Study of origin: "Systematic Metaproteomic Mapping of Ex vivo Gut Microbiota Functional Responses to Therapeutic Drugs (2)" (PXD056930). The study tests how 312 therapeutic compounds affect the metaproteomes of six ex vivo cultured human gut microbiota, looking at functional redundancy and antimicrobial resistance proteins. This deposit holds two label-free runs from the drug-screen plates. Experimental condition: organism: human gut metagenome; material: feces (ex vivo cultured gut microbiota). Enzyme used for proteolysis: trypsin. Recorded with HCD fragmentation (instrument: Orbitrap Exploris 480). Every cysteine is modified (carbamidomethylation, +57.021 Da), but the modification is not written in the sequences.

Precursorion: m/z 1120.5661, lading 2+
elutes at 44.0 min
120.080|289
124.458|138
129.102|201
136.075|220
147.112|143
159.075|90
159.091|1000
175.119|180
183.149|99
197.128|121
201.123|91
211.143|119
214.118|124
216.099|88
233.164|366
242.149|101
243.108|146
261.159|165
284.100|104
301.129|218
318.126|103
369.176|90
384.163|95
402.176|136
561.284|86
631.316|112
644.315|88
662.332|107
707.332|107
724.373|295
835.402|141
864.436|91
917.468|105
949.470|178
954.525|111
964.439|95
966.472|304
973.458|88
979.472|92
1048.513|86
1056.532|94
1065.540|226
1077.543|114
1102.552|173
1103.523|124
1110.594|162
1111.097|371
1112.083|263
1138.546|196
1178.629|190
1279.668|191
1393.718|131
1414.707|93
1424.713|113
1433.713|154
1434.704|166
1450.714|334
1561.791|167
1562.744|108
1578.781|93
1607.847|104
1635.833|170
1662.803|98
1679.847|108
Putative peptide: FIWNTQGNTLVNQHGGVNQI (0.99)
Backbone bonds with an ion: 9 of 19; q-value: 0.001; Neutral mass: 2239.118 Da; Termini: one end was not made by the enzyme; Residues the ladder does not order: F1-I2, W3-N4, Q6-G7, N12-Q13, H14-I20
Ion assignments: 120.08 -> F immonium, 159.09 -> W immonium, 214.12 -> int(VN), 216.10 -> int(NT), 233.16 -> a2+, 242.15 -> y2-H2O+, 243.11 -> int(NQ), 261.16 -> b2+, 301.13 -> int(WN), 384.16 -> int(WNT-H2O), 402.18 -> int(WNT), 561.28 -> b4+, 644.32 -> b5-H2O+, 662.33 -> b5+, 724.37 -> y7+, 835.40 -> y8-NH3+, 966.47 -> y9+, 1048.51 -> y10-NH3+, 1065.54 -> y10+, 1178.63 -> y11+, 1279.67 -> y12+, 1393.72 -> y13+, 1433.71 -> y14-NH3+, 1561.79 -> y15-NH3+, 1578.78 -> y15+, 1662.80 -> y16-NH3+, 1679.85 -> y16+